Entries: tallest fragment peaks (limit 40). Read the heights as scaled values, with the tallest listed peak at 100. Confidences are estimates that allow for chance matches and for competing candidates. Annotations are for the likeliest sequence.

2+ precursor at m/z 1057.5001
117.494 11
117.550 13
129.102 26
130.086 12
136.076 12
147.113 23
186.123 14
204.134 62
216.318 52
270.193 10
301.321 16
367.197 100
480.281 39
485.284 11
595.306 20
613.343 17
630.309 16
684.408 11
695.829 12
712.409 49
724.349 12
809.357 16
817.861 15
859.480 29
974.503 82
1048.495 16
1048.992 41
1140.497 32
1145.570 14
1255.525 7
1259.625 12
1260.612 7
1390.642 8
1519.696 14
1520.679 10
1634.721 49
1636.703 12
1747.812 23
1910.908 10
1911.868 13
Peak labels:
* 147.11 = y1
* 204.13 = y2
* 367.20 = y3
* 480.28 = y4
* 595.31 = y5
* 724.35 = y6
* 1140.50 = y10
* 1255.53 = y11
* 270.19 = b2
* 485.28 = b4
* 613.34 = b5
* 712.41 = b6
* 859.48 = b7
* 974.50 = b8
* 1145.57 = b10
* 630.31 = b11++
* 1390.64 = b12
* 695.83 = b12++
* 1519.70 = b13
* 1634.72 = b14
* 817.86 = b14++
* 1747.81 = b15
* 129.10 = y1-H2O
* 130.09 = y1-NH3
* 186.12 = y2-H2O
* 809.36 = b14-NH3++
* 1048.50 = precursor-H2O++
* 1048.99 = precursor-NH3++
* 136.08 = imm Y
Possible sequences: {"RISQQVFDGNNMEDIYGK": 0.99}
Modified residues: none
Molecular formula: C90H140N26O31S
Monoisotopic mass: 2112.9899 Da
Precursor mass error: -2.0 ppm
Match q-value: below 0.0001
Protein match: Mannose-6-phosphate isomerase (Mpi, Q924M7)
Measured neutral mass: 2112.986 Da

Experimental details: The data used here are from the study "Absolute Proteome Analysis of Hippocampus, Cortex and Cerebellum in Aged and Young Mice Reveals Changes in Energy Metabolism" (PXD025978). Organism of origin: Mus musculus. Recorded for this sample: strain: C57BL/10J; extract: SDS lysate, MED FASP LysC and trypsin digest. Digestion: trypsin. MS/MS on Q Exactive HF, fragmentation by HCD.